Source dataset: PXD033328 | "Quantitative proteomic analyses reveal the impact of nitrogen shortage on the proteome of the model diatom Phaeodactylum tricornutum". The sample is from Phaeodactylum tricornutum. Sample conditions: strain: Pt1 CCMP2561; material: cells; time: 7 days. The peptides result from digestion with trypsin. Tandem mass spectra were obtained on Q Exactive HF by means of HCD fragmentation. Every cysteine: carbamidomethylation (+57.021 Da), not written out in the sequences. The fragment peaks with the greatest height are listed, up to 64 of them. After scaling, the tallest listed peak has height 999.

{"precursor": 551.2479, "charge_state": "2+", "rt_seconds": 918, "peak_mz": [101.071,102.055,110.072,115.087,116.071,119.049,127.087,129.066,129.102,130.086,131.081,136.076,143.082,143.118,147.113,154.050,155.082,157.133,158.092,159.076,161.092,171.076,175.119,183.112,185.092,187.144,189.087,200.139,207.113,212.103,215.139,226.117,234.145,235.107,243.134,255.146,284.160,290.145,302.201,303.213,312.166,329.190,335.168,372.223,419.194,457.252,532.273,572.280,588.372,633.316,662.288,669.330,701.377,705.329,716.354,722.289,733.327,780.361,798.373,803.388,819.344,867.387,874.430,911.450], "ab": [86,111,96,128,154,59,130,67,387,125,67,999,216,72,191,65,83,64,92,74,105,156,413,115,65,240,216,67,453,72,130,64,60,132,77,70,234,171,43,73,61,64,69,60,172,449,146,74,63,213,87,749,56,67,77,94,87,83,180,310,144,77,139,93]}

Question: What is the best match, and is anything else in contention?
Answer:
1) YASM(+15.99)TLEDR 0.99

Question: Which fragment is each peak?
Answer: imm. E at 102.055, imm. Y at 136.076, y1-NH3 at 158.092, y1 at 175.119, a2 at 207.113, b2 at 235.107, y2 at 290.145, y4 at 532.273, y5 at 633.316, y6-CH4SO at 716.354, y6 at 780.361, y7-CH4SO at 803.388, y7 at 867.387, y8-CH4SO at 874.430
Another precursor seems to contribute: STIEPDGAGPR (2+, m/z 550.27): b2 at 189.087, y3 at 329.190, y5 at 457.252, y6 at 572.280, y7 at 669.330, y8 at 798.373